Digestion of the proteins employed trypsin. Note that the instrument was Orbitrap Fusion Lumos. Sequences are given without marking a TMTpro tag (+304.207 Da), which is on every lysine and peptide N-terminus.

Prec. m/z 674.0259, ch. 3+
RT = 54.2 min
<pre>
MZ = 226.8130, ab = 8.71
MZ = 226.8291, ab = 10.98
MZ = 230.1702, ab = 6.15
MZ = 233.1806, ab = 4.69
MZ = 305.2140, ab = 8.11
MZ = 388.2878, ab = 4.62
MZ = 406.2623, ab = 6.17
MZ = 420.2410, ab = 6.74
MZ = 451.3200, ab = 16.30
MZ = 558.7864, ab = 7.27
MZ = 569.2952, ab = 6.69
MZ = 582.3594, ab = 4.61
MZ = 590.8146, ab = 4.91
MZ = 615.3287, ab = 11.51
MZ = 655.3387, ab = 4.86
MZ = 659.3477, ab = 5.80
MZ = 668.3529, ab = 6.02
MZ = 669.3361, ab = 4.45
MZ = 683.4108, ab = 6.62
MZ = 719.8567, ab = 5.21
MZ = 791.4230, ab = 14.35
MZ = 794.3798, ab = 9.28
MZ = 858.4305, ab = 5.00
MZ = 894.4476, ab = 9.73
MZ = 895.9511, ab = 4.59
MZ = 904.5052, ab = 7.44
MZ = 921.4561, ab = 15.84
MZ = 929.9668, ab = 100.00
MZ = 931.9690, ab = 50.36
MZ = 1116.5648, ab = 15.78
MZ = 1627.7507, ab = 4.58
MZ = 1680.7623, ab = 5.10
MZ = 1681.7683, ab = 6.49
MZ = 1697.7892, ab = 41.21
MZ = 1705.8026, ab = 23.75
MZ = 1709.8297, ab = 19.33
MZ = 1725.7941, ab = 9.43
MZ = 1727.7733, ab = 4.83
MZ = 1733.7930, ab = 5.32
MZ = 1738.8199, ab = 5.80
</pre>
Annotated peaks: 451.3200 [y1 +K] | 582.3594 [y2 +M] | 683.4108 [y3 +T] | 1116.5648 [y7] | 558.7864 [y7 2+] | 615.3287 [y8 2+ +I] | 406.2623 [b1 +T] | 791.4230 [b4 +QQE] | 904.5052 [b5 +I] | 668.3529 [prec-NH3 3+] | 305.2140 [tag ion]
Putative peptide: TQQEIPNAETMK with a sodium ion in place of a proton (+21.982 Da) (unlocalised)
Estimated confidence: probable
Observed mass: 2019.056 Da